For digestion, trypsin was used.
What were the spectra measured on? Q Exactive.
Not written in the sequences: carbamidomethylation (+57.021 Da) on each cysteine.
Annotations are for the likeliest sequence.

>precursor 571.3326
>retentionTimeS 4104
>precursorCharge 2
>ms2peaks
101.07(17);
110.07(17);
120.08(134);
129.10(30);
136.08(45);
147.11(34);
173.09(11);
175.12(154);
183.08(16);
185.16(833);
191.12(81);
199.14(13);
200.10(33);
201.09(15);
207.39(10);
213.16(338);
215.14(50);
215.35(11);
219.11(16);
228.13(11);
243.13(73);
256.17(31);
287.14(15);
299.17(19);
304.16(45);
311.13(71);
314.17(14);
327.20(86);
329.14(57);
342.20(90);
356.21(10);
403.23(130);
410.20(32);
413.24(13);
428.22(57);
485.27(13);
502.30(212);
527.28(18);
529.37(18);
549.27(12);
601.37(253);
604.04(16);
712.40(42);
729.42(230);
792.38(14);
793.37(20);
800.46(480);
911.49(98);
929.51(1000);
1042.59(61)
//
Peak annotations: immonium Q at 101.07, int. EA-CO at 173.09, y_1 at 175.12, int. EA-H2O at 183.08, a_2 at 185.16, int. EA at 201.09, b_2 at 213.16, int. IE-CO at 215.14, int. IE at 243.13, int. IEA at 314.17, b_3 at 342.20, b_4 at 413.24, int. IEAN at 428.22, b_5 at 527.28, y_5-NH3 at 712.40, y_5 at 729.42, y_6 at 800.46, y_7-H2O at 911.49, y_7 at 929.51, y_8 at 1042.59
Best candidate: VIEANQRRR
Confidence: 0.99
Mods: none
Elemental formula: C46H84N20O14
Monoisotopic mass: 1140.6476 Da
Matched intensity: 71%
Cleavages seen: 6 of 8
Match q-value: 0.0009
Precursor neutral mass: 1140.651 Da
Stretches of unproven order: Q6-R8